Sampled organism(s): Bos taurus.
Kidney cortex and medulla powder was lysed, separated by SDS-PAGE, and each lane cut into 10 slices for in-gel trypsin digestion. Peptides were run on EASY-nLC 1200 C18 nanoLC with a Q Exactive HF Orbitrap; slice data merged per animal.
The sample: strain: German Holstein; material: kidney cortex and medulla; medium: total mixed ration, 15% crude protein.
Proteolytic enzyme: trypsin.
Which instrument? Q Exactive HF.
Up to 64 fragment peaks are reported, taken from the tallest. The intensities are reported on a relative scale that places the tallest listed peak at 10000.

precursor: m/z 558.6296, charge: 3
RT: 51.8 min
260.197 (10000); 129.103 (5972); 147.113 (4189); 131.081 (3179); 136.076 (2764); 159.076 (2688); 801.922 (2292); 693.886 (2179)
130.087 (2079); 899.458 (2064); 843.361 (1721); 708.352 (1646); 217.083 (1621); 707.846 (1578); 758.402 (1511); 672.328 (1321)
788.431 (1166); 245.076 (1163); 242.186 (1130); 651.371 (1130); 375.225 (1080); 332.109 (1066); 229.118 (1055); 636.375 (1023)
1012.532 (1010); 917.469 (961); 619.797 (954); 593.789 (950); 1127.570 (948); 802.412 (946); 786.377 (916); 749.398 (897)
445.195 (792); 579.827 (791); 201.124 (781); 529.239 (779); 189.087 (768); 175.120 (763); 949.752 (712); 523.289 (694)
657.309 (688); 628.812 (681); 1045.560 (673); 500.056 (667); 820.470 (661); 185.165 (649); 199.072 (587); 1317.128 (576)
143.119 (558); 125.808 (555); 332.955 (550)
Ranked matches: {"ASEDLLKEHYIDLK": "99%"}
Calculated mass: 1672.8672 Da
Bonds covered: 13 of 13
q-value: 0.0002
Neutral mass: 1672.867 Da
Assignments: 129.10 y1-H2O | 130.09 y1-NH3 | 131.08 a2 | 136.08 immonium Y | 147.11 y1 | 159.08 b2 | 189.09 int. SE-CO | 199.07 int. SE-H2O | 201.12 int. DL-CO | 217.08 int. SE | 229.12 int. DL | 242.19 y2-H2O | 245.08 int. ED | 260.20 y2 | 332.11 int. SED | 375.23 y3 | 445.20 int. SEDL | 523.29 y8++ | 529.24 int. HYID | 579.83 y9++ | 593.79 b10++ | 636.38 y10++ | 651.37 y5 | 693.89 y11++ | 707.85 b12++ | 708.35 b12++ iso1 | 749.40 y12-H2O++ | 758.40 y12++ | 788.43 y6 | 801.92 y13++ | 899.46 y7-H2O | 917.47 y7 | 1045.56 y8